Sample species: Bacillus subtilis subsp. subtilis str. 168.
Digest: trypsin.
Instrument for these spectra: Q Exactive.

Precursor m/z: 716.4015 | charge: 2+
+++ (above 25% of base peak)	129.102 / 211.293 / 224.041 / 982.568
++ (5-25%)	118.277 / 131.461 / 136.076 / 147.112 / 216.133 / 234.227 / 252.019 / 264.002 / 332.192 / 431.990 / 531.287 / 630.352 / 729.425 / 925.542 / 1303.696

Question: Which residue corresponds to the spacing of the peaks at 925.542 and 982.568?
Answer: The observed gap, 57.026, agrees with the residue mass of glycine (G), 57.021.

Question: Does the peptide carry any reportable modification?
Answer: Nope.

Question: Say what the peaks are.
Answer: y1-H2O = 129.102, Imm-Y = 136.076, y1 = 147.112, b2 = 216.133, y3 = 332.192, y5 = 531.287, y6 = 630.352, y7 = 729.425, y9 = 925.542, y10 = 982.568, y13 = 1303.696

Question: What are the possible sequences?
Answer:
1) KSAYGPVVVAQNAK: high, 99%

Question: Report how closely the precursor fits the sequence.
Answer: The error is +0.2 ppm, given a calculated m/z of 716.4014.